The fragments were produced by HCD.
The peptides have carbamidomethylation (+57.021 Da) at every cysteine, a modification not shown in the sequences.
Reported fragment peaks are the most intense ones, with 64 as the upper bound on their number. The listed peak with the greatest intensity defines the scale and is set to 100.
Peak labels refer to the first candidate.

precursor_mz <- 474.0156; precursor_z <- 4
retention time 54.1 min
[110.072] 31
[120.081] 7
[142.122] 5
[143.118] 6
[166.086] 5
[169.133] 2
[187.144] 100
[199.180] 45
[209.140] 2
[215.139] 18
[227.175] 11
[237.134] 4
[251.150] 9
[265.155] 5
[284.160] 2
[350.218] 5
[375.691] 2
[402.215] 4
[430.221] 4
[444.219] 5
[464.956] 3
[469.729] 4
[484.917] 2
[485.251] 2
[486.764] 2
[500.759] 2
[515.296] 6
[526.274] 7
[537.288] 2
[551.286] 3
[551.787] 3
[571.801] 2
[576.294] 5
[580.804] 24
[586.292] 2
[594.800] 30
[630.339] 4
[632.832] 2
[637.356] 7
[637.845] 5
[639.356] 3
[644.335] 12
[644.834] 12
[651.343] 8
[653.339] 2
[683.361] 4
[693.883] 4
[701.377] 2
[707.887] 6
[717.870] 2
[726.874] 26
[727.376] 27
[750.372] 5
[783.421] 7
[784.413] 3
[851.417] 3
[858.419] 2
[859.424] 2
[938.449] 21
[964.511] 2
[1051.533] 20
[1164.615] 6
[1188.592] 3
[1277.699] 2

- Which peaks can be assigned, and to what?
  166.086 [y1+ +F] | 265.155 [y2+ +V] | 402.215 [y3+ +H] | 515.296 [y4+ +L] | 858.419 [y7+ +PMD] | 576.294 [y9++ +HR] | 632.832 [y10++ +L] | 683.361 [y11++ +T] | 726.874 [y12++ +S] | 484.917 [y12+++] | 783.421 [y13++ +I] | 215.139 [b2+ +TL] | 717.870 [y12-H2O++] | 187.144 [a2+] | 350.218 [internal LHV] | 110.072 [immonium H] | 120.081 [immonium F] | 485.251 [y12+++ iso1] | 727.376 [y12++ iso1]

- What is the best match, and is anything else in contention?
    TLLISTLHRPMDLHVF: 99%

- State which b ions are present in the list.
  b2.

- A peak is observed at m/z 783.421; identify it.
  m/z 783.421: y13++, the last 13 residues (ISTLHRPMDLHVF), charge 2+.